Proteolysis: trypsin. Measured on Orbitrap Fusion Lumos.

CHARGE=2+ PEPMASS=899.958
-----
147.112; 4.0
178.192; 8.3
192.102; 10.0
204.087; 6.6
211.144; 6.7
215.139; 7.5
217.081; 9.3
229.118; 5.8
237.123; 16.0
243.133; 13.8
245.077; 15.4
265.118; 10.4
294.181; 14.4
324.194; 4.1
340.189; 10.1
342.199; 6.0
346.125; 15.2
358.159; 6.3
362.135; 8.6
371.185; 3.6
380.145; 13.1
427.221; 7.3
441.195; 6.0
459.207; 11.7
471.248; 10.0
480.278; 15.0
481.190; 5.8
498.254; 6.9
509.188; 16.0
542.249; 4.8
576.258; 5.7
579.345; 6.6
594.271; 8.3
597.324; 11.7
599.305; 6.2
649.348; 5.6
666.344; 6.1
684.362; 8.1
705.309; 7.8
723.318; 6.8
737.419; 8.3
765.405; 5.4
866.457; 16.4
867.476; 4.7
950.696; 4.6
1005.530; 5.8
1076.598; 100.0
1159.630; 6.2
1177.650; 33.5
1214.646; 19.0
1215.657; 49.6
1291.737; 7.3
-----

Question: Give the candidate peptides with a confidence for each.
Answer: YTDELTPIESAVSVFK
Confidence: 99%
Other candidates: none in contention

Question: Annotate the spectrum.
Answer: 147.112 (y1) | 211.144 (int PI) | 215.139 (int LT) | 217.081 (int TD) | 237.123 (a2) | 243.133 (int EL) | 245.077 (int DE) | 265.118 (b2) | 294.181 (y2) | 346.125 (int TDE) | 358.159 (int DEL) | 362.135 (b3-H2O) | 380.145 (b3) | 427.221 (int PIES) | 459.207 (int TDEL) | 480.278 (y4) | 481.190 (a4) | 498.254 (int PIESA) | 509.188 (b4) | 579.345 (y5) | 597.324 (int PIESAV) | 705.309 (b6-H2O) | 723.318 (b6) | 737.419 (y7) | 866.457 (y8) | 1076.598 (y10) | 1159.630 (y11-H2O) | 1177.650 (y11)

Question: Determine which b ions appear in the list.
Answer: b2, b3, b4 and b6.